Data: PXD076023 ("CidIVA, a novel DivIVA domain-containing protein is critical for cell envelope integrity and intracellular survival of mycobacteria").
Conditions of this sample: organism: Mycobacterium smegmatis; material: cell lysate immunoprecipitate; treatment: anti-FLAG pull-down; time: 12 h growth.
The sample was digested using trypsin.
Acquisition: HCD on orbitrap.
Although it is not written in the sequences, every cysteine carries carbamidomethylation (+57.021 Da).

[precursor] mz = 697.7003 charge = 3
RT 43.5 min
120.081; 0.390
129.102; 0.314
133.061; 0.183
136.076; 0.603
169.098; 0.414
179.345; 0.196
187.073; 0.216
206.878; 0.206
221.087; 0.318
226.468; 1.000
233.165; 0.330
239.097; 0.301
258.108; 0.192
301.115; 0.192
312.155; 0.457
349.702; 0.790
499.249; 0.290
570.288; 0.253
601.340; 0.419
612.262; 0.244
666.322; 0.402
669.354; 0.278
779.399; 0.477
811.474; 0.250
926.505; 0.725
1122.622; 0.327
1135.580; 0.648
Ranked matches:
- ADAVAAAVGGADPVDIPAAGAVGR (high, 90%)
Chemical formula: C89H147N27O31
Precursor error: +1.6 ppm
Cleavages seen: 10 of 23
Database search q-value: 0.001
Precursor neutral mass: 2090.079 Da
Order taken from the database: A1-D2, V4-A6, G9-D12, P13-V14, A18-R24
Identified fragments:
187.073 → b2
258.108 → b3
301.115 → int(GGAD)
312.155 → int(DPV)
349.702 → y8^2+
499.249 → b6
570.288 → b7
601.340 → y7
669.354 → b8
811.474 → y9
926.505 → y10
1122.622 → y12